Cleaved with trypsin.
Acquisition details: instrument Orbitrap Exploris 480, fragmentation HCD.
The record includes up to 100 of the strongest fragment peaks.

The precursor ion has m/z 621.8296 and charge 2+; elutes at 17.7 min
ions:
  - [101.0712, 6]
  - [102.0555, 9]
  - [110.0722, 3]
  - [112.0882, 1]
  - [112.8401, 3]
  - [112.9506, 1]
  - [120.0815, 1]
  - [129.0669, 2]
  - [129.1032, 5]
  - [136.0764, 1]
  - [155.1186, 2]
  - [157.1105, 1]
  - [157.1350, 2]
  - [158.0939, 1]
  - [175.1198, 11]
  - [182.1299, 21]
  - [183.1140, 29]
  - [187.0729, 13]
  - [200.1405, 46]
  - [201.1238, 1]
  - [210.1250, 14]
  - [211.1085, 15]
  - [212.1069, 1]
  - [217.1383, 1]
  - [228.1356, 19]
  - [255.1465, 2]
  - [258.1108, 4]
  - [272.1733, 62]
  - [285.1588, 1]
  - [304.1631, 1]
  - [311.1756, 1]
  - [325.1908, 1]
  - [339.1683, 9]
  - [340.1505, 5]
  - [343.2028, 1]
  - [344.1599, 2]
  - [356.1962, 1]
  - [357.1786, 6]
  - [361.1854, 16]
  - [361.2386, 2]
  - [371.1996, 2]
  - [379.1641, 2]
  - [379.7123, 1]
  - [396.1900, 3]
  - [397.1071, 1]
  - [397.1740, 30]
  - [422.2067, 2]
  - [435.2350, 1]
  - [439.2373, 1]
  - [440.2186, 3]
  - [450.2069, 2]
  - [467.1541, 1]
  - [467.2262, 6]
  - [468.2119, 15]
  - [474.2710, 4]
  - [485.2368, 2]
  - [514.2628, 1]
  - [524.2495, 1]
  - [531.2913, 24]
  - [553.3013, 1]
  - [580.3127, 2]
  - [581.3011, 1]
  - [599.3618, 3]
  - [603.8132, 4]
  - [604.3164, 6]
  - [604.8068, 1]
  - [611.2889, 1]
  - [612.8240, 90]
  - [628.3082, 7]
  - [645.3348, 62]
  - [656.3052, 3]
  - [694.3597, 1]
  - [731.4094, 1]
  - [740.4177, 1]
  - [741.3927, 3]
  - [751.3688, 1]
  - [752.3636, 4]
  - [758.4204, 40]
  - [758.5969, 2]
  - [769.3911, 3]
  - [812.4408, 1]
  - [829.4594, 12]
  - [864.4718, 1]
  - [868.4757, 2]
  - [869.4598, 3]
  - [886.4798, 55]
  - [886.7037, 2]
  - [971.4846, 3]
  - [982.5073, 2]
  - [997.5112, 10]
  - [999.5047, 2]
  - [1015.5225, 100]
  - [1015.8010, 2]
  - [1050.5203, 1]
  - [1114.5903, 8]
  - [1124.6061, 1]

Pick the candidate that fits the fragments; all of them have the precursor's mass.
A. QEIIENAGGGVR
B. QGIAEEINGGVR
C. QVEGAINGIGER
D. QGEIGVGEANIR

Answer: C, QVEGAINGIGER. b and y ions matched to peaks: 4 for A, 2 for B, 16 for C and 5 for D.

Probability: 0.99
Peak annotations:
101.0712 a1
102.0555 imm(E)
112.0882 imm(R-NH3)
129.0669 internal GA
157.1105 y1-H2O
158.0939 y1-NH3
175.1198 y1
187.0729 internal EG
200.1405 a2
210.1250 b2-H2O
211.1085 b2-NH3
228.1356 b2
258.1108 internal EGA
285.1588 internal ING
304.1631 y2
339.1683 b3-H2O
340.1505 b3-NH3
344.1599 y3-NH3
356.1962 internal GAIN
357.1786 b3
361.1854 y3
371.1996 y7-NH3++
379.7123 y7++
396.1900 b4-H2O
397.1740 b4-NH3
467.2262 b5-H2O
468.2119 b5-NH3
474.2710 y4
485.2368 b5
514.2628 y5-NH3
531.2913 y5
580.3127 b6-H2O
581.3011 b6-NH3
612.8240 prec-H2O++
628.3082 y6-NH3
645.3348 y6
694.3597 b7-H2O
741.3927 y7-NH3
752.3636 b8-NH3
758.4204 y7
769.3911 b8
829.4594 y8
868.4757 y9-H2O
869.4598 y9-NH3
886.4798 y9
997.5112 y10-H2O
1015.5225 y10
1050.5203 b11-H2O
1114.5903 y11